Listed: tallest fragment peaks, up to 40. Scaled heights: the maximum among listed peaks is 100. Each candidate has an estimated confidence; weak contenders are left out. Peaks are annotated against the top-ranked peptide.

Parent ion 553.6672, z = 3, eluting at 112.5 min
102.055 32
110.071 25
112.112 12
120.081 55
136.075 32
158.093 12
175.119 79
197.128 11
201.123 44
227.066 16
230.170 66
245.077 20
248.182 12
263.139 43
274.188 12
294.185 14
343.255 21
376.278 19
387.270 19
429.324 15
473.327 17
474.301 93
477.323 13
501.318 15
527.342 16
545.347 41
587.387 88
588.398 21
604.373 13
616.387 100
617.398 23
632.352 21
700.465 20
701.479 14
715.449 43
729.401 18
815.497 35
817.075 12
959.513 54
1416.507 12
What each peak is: 175.119 y1, 274.188 y2, 387.270 y3, 474.301 y4, 587.387 y5, 700.465 y6, 815.497 y7, 343.255 b1, 545.347 b3, 616.387 b4, 715.449 b5, 959.513 b7, 158.093 y1-17, 527.342 b3-18, 201.123 int. IS, 227.066 int. ED-18, 245.077 int. ED, 102.055 immonium E, 230.170 tag ion
Shortlist:
1. [TMT6plex]-LTTAVEDIISLVR | 0.99
Chemical formula: C71[13C]4H132N17[15N]O23
Theoretical neutral mass: 1657.9817 Da
Precursor mass error: -1.2 ppm
Matched intensity: 66%
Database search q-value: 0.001
Residues the ladder does not order: none

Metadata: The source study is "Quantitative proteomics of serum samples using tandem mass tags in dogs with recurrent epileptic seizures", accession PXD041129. Species of origin: Canis lupus. Experimental condition: material: serum. Digested with trypsin. For these measurements the instrument was Q Exactive.